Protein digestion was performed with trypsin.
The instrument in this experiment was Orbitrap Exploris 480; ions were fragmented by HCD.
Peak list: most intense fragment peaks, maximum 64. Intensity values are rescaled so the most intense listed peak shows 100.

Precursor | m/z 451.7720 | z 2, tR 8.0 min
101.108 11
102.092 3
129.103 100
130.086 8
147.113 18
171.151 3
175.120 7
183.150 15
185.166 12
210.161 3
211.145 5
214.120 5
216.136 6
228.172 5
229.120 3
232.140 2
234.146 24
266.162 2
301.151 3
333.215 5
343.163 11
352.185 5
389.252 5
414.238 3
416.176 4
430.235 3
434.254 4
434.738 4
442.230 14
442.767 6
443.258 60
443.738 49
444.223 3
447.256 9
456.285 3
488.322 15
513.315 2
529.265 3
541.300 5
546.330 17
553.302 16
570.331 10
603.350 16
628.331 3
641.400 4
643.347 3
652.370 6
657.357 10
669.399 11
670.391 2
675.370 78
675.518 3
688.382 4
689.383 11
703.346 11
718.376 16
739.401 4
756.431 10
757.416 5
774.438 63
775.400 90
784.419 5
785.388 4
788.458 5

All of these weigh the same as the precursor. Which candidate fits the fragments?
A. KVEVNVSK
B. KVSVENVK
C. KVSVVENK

A = KVEVNVSK. Totals of matched b and y ions: 12 for A, 6 for B and 5 for C.

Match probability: 99%
Fragment annotation: {"y1-18": 129.103, "y6": 675.370, "y7": 774.438, "parent-17^2": 443.258, "y2": 234.146, "y1": 147.113, "y5": 546.330, "b5-17": 553.302, "int. VEVN": 442.230, "b6": 669.399, "a1": 101.108, "int. EVN": 343.163, "y6-18": 657.357, "b7": 756.431, "b5": 570.331, "y4": 447.256, "y1-17": 130.086, "y2-18": 216.136, "parent-18^2": 442.767, "b6-17": 652.370, "y3": 333.215, "int. VN": 214.120, "b2": 228.172, "y7-17": 757.416, "b2-17": 211.145, "a6": 641.400, "b7-17": 739.401, "b2-18": 210.161, "int. VE": 229.120, "b4": 456.285, "y4-17": 430.235}
Apparently also in the isolation window: KGDDVITR/2 at m/z 452.25, with y1 175.120, b3 301.151, y3 389.252, y4 488.322, y5 603.350, b6 628.331, y6 718.376, y7 775.400